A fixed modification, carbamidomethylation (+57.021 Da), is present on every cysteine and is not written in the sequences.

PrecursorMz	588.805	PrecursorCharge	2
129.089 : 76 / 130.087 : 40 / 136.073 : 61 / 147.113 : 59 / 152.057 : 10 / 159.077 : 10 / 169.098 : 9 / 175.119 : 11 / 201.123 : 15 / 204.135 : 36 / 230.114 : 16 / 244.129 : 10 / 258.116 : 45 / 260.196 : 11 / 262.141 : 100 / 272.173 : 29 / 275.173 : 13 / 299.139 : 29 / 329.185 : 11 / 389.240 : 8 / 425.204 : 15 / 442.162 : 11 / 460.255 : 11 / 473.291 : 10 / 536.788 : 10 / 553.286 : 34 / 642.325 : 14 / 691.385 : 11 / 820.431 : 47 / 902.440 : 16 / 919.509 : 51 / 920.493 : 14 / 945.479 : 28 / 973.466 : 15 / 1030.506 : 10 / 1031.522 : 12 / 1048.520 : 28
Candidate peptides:
1. AGEVERPYAGK	99%
Mods: none | Formula: C51H81N15O17 | Calculated monoisotopic mass: 1175.5935 Da | Cleavages seen: 8 of 10 | Order not shown by the fragments: G2-E3, P7-Y8
Annotated peaks: y(1) (147.11) | y(2) (204.14) | y(3) (275.17) | y(6) (691.39) | y(7) (820.43) | y(8) (919.51) | y(8)++ (460.26) | y(10)++ (553.29) | b(6) (642.33) | b(8) (902.44) | b(9) (973.47) | b(10) (1030.51) | y(1)-NH3 (130.09) | y(9)-NH3 (1031.52) | a(3) (230.11) | a(9) (945.48) | imm Y (136.07)

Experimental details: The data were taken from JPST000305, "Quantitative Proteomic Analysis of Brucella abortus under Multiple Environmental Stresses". Material from Brucella abortus was analysed. The sample: strain: 104-M; material: cells. Peptides were generated by digestion with trypsin. Recorded on Q Exactive.